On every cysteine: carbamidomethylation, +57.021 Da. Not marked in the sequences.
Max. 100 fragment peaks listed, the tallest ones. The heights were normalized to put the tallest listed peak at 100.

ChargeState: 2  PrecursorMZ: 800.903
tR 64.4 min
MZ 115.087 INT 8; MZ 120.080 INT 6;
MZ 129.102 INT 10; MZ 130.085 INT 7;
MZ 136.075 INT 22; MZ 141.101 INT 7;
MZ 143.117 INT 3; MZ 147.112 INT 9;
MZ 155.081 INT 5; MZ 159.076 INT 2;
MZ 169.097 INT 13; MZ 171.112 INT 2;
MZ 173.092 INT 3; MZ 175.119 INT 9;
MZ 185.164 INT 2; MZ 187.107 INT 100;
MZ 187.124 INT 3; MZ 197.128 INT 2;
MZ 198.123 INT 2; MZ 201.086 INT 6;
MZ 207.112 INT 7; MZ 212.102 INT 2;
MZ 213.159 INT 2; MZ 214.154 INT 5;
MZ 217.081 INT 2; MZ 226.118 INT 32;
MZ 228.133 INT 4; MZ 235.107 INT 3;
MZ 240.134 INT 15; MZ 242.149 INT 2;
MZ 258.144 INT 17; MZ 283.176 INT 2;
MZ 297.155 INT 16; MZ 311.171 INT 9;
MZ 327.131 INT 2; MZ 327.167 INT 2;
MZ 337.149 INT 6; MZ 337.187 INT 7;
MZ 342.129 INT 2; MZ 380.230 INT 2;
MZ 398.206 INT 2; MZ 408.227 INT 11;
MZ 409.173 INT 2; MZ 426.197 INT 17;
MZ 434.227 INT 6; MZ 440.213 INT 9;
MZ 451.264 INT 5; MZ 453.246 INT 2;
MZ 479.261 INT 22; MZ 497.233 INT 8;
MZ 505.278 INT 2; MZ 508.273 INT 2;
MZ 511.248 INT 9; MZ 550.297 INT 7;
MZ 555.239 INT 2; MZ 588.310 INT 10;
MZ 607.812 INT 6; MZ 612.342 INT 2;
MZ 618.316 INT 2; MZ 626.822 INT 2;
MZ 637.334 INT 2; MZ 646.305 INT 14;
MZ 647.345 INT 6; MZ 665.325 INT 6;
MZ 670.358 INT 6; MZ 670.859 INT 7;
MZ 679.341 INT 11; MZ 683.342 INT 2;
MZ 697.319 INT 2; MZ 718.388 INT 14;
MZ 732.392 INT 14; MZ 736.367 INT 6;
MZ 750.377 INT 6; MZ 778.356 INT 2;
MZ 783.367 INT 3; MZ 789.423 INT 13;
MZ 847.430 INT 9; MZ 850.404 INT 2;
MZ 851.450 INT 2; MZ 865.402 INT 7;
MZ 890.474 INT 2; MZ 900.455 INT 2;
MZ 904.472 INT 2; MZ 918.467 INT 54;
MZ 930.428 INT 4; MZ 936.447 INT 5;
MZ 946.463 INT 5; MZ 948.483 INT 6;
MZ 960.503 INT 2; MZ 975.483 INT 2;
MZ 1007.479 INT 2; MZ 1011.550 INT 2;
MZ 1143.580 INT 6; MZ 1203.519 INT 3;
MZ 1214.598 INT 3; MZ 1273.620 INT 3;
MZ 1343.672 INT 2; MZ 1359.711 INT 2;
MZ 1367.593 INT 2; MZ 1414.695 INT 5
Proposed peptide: APAPAAPAAAEPQAEAPA
How sure: almost certain
PTMs: none
Intensity explained: 58%
Cleavages seen: 12 of 17
Neutral mass: 1599.791 Da
Residues the ladder does not order: A1-P2, P7-A8, P12-Q13, A14-E15, P17-A18
Matched peaks: a2 (141.101), b2 (169.097), int(AE-CO) (173.092), y2 (187.107), int(PQ-CO) (198.123), int(AE) (201.086), int(PQ) (226.118), b3 (240.134), y3 (258.144), int(PQA) (297.155), int(APAA) (311.171), b4 (337.187), a5 (380.230), b5 (408.227), int(AEPQ) (426.197), y5-H2O (440.213), a6 (451.264), b6 (479.261), int(PQAEA) (497.233), int(PAPAAP) (505.278), b8 (647.345), y7-H2O (665.325), y7 (683.342), b9 (718.388), b10 (789.423), y9-H2O (865.402), a11 (890.474), b11-H2O (900.455), b11 (918.467), y10-H2O (936.447), y11-H2O (1007.479), b13 (1143.580), b16 (1414.695)

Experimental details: Organism(s): Mus musculus. Sample conditions: genotype: wild type. Protease: trypsin. Run on Q Exactive Plus, fragmented with HCD.